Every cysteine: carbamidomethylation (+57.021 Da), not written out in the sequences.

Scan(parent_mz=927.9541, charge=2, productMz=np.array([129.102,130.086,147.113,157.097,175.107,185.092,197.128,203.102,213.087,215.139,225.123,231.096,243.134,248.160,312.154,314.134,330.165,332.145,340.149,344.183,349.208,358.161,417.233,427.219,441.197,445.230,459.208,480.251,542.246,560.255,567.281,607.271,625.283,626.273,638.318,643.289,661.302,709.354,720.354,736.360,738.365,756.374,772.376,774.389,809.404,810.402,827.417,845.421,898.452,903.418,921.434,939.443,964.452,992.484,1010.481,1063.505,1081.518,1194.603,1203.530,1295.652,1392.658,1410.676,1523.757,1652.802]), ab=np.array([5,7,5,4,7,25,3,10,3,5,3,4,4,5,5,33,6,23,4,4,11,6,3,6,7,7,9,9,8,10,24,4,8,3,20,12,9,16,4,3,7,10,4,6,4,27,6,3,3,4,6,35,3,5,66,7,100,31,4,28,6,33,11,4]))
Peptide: TTELDTLAAETAASMTTK
Match confidence: 99%
Other candidates: none
Mods: none
Monoisotopic mass: 1853.8928 Da
Mass error: +0.4 ppm
Source protein: Ribonucleoside-diphosphate reductase (NEMVEDRAFT_v1g158066, A7RFW8)
Protein positions: 63-80
Protein's organism: Nematostella vectensis
Measured neutral mass: 1853.894 Da
Order taken from the database: none
Annotated peaks:
| m/z | ion |
|---|---|
| 147.11 | y1+ +K |
| 248.16 | y2+ +T |
| 349.21 | y3+ +T |
| 480.25 | y4+ +M |
| 567.28 | y5+ +S |
| 638.32 | y6+ +A |
| 709.35 | y7+ +A |
| 810.40 | y8+ +T |
| 939.44 | y9+ +E |
| 1010.48 | y10+ +A |
| 1081.52 | y11+ +A |
| 1194.60 | y12+ +L |
| 1295.65 | y13+ +T |
| 1410.68 | y14+ +D |
| 1523.76 | y15+ +L |
| 1652.80 | y16+ +E |
| 203.10 | b2+ +TT |
| 332.15 | b3+ +E |
| 445.23 | b4+ +L |
| 560.26 | b5+ +D |
| 661.30 | b6+ +T |
| 774.39 | b7+ +L |
| 845.42 | b8+ +A |
| 129.10 | y1-H2O+ |
| 130.09 | y1-NH3+ |
| 921.43 | y9-H2O+ |
| 1063.51 | y11-H2O+ |
| 1392.66 | y14-H2O+ |
| 185.09 | b2-H2O+ |
| 314.13 | b3-H2O+ |
| 427.22 | b4-H2O+ |
| 542.25 | b5-H2O+ |
| 643.29 | b6-H2O+ |
| 756.37 | b7-H2O+ |
| 827.42 | b8-H2O+ |
| 898.45 | b9-H2O+ |
| 175.11 | a2+ |
| 417.23 | a4+ |
| 197.13 | internal TL-H2O |
| 213.09 | internal TE-H2O |
| 215.14 | internal TL |
| 225.12 | internal EL-H2O |
| 231.10 | internal TE |
| 243.13 | internal EL |
| 312.15 | internal LDT-H2O |
| 330.17 | internal LDT |
| 340.15 | internal ELD-H2O |
| 344.18 | internal TEL |
| 358.16 | internal ELD |
| 459.21 | internal TELD |

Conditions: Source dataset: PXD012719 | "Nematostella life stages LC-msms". Species of origin: Nematostella vectensis. The proteins underwent trypsin digestion. The instrument used was Q Exactive. Where isotope peaks gave a fragment's charge, it was converted to its singly charged m/z.